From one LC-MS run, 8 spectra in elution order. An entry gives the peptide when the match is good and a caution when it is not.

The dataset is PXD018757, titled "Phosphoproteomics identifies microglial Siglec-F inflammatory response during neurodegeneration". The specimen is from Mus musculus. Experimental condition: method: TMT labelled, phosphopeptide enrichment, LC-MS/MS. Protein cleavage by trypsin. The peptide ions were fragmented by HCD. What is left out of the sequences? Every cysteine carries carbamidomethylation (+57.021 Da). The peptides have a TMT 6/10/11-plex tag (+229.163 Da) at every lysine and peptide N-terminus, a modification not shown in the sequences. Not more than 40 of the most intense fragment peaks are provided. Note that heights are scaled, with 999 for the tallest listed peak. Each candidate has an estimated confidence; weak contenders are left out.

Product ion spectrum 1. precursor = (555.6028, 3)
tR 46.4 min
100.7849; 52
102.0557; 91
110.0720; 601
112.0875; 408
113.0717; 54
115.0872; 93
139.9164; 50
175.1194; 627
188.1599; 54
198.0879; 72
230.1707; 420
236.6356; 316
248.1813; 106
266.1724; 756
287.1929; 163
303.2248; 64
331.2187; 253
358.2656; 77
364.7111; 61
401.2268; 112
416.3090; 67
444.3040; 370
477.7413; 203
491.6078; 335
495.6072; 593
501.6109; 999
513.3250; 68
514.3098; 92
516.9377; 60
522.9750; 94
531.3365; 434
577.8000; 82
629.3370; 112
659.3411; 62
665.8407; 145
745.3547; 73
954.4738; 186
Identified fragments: 175.1194 y1 +R, 531.3365 y4 +LSR, 266.1724 y4²⁺, 331.2187 b1 +T, 444.3040 b2 +L, 401.2268 y3-NH3, 514.3098 y4-NH3, 629.3370 y5-NH3, 513.3250 b3-H3PO4, 303.2248 a1, 416.3090 a2, 112.0875 imm(R-NH3), 230.1707 tag ion
Best candidate: TLS[Phospho]SSSM[Oxidation]DLSRR
Estimated probability: 0.50
Could also be: TLSS[Phospho]SSM[Oxidation]DLSRR, probability 0.15; TLSSS[Phospho]SM[Oxidation]DLSRR, probability 0.10; TLSSSS[Phospho]M[Oxidation]DLSRR, probability 0.05
The peaks do not settle the modification site.

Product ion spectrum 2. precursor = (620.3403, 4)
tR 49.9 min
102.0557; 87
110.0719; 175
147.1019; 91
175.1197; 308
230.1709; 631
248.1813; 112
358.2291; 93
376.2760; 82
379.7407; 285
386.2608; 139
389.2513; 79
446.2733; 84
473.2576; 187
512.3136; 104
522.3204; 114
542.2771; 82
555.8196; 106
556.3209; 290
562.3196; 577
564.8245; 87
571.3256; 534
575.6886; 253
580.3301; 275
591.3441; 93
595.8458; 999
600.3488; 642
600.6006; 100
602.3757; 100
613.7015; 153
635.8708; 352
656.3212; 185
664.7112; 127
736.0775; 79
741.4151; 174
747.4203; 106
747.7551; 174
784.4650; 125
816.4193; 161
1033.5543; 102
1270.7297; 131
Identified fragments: 175.1197 y1 +R, 389.2513 y3 +IT, 816.4193 y7, 1270.7297 y9 +PK, 635.8708 y9²⁺, 575.6886 y11³⁺ +PK, 613.7015 y12³⁺ +N, 358.2291 b1 +Q, 473.2576 b2 +D, 542.2771 b3-H3PO4, 656.3212 b4-H3PO4, 555.8196 b6-H3PO4²⁺, 595.8458 precursor-H3PO4⁴⁺, 102.0557 imm(E), 230.1709 tag ion
Best candidate: QDS[Phospho]NPKPKPSNEITR
Estimated probability: 0.99

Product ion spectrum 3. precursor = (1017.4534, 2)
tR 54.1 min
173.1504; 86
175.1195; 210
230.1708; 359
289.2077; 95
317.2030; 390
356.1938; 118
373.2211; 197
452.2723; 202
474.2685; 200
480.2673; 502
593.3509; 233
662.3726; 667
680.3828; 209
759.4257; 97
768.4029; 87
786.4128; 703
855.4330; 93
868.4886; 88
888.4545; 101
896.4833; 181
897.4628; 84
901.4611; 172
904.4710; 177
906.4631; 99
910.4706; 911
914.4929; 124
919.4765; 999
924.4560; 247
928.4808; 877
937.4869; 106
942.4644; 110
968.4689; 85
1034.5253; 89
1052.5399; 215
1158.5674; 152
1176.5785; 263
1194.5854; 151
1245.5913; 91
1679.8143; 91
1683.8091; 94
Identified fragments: 175.1195 y1 +R, 373.2211 y3 +PT, 474.2685 y4 +T, 786.4128 y7 +PSQ, 317.2030 b1 +S, 480.2673 b2 +Y, 593.3509 b3 +I, 356.1938 y3-NH3, 768.4029 y7-H2O, 855.4330 y8-H3PO4, 942.4644 y9-H3PO4, 1176.5785 y11-H3PO4, 662.3726 b4-H3PO4, 759.4257 b5-H3PO4, 896.4833 b6-H3PO4, 289.2077 a1, 452.2723 a2, 968.4689 precursor-H3PO4²⁺, 230.1708 tag ion
Best candidate: SYIS[Phospho]PHSS[Phospho]PSQTPTR
Estimated probability: 0.85
Could also be: SYISPHS[Phospho]S[Phospho]PSQTPTR, probability 0.10
The peaks do not settle the modification site.

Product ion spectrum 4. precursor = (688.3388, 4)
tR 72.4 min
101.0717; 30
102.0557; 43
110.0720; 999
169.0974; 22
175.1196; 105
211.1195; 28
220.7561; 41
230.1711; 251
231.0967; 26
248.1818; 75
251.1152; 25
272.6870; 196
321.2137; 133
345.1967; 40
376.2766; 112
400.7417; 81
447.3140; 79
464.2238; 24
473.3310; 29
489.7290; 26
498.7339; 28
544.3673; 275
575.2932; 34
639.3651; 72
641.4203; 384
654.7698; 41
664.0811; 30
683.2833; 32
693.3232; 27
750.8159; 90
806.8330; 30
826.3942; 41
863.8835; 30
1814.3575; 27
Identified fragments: 376.2766 y1 +K, 447.3140 y2 +A, 544.3673 y3 +P, 272.6870 y3²⁺, 641.4203 y4 +P, 321.2137 y4²⁺, 345.1967 b1 +D, 575.2932 b3 +TE, 826.3942 b5 +NH, 464.2238 b6²⁺ +T, 654.7698 b9²⁺ +S[Phospho]VD, 683.2833 b10²⁺ +G, 498.7339 b7-H3PO4²⁺, 169.0974 internal PA, 231.0967 internal TE, 102.0557 imm(E), 110.0720 imm(H), 230.1711 tag ion
Best candidate: DTENHTS[Phospho]VDGYTETHIPPAK
Estimated probability: 0.95

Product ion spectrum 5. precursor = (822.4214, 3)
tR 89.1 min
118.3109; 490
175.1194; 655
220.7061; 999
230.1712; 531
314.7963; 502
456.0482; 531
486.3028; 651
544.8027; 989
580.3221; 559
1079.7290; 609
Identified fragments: 175.1194 y1 +R, 486.3028 y4 +PTL, 544.8027 b5²⁺, 580.3221 b6²⁺ +A, 230.1712 tag ion
Best candidate: KENEEAEPSTAPGT[Phospho]PTLR
Estimated probability: 0.40
Could also be: KENEEAEPS[Phospho]TAPGTPTLR, probability 0.15; KENEEAEPST[Phospho]APGTPTLR, probability 0.05
The peaks do not settle the modification site.

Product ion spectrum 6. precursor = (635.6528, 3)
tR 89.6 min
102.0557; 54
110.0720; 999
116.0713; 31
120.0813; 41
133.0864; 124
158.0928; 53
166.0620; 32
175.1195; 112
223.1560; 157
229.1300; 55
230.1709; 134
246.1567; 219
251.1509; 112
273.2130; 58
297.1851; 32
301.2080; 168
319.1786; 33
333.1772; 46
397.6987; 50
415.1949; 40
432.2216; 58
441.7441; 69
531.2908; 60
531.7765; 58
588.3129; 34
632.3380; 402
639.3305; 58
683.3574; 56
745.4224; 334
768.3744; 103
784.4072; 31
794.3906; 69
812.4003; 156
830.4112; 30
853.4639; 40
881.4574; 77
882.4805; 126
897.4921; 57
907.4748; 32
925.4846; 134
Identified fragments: 175.1195 y1 +R, 246.1567 y2 +A, 432.2216 y4 +GE, 531.2908 y5 +V, 632.3380 y6 +T, 745.4224 y7 +I, 882.4805 y8 +H, 441.7441 y8²⁺, 301.2080 b1 +A, 158.0928 y1-NH3, 229.1300 y2-NH3, 415.1949 y4-NH3, 683.3574 b5-H3PO4, 812.4003 b6-H3PO4, 925.4846 b7-H3PO4, 531.7765 b8-H3PO4²⁺, 588.3129 b9-H3PO4²⁺, 273.2130 a1, 223.1560 internal IH-CO, 251.1509 internal IH, 102.0557 imm(E), 110.0720 imm(H), 230.1709 tag ion
Best candidate: APTS[Phospho]DEIHITVGEAR
Estimated probability: 0.65
Could also be: APT[Phospho]SDEIHITVGEAR, probability 0.30
The peaks do not settle the modification site.

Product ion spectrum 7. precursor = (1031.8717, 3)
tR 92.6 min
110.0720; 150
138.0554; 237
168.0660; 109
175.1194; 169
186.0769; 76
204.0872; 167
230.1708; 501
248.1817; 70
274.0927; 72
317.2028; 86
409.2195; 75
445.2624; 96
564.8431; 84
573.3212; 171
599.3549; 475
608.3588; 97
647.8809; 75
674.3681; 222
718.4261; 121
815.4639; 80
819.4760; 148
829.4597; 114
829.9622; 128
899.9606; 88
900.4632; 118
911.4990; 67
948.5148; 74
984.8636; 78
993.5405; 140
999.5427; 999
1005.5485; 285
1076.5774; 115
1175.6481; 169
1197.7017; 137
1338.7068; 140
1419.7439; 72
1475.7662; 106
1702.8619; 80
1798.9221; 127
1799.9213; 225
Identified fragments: 175.1194 y1 +R, 409.2195 y3 +FS, 718.4261 y6 +PLV, 819.4760 y7 +T, 948.5148 y8 +E, 1076.5774 y9 +Q, 1175.6481 y10 +V, 1338.7068 y11 +Y, 1475.7662 y12 +H, 1798.9221 y15 +PPE, 899.9606 y15²⁺, 317.2028 b1 +S, 445.2624 b3 +GA, 573.3212 b4 +Q, 674.3681 b5 +T, 564.8431 b7²⁺ +PK, 1197.7017 b8-H3PO4, 599.3549 b8-H3PO4²⁺, 647.8809 b9-H3PO4²⁺, 829.4597 b12-H3PO4²⁺, 110.0720 imm(H), 230.1708 tag ion, 829.9622 b12-H3PO4²⁺+i, 900.4632 y15²⁺+i, 1799.9213 y15+i
Best candidate: SGAQTPKS[Phospho]PPEHYVQETPLVFSR
Estimated probability: 0.99

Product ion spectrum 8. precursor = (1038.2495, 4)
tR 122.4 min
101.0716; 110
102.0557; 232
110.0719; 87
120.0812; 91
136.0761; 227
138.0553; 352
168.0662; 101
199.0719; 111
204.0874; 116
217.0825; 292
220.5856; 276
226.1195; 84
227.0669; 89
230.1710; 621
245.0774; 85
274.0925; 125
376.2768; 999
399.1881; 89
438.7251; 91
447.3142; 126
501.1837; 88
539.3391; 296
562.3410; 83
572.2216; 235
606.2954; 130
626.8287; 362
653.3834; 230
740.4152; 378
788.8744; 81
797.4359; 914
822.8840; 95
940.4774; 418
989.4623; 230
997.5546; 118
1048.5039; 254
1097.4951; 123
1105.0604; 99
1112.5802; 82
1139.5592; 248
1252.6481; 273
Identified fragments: 376.2768 y1 +K, 539.3391 y2 +Y, 653.3834 y3 +N, 740.4152 y4 +S, 797.4359 y5 +G, 997.5546 y7 +SI, 1112.5802 y8 +D, 606.2954 b4, 438.7251 b6²⁺ +RN, 989.4623 b16²⁺, 1097.4951 b18²⁺ +SE, 1252.6481 b10-H3PO4, 626.8287 b10-H3PO4²⁺, 822.8840 b13-H2O²⁺, 940.4774 b16-H3PO4²⁺, 1048.5039 b18-H3PO4²⁺, 1105.0604 b19-H3PO4²⁺, 199.0719 internal SE-H2O, 217.0825 internal SE, 226.1195 internal PQ, 227.0669 internal DE-H2O, 245.0774 internal DE, 101.0716 imm(Q), 102.0557 imm(E), 136.0761 imm(Y), 230.1710 tag ion
Best candidate: SSSDRNPPLS[Phospho]PQSSIDSELSASELDEDSIGSNYK
Estimated probability: 0.90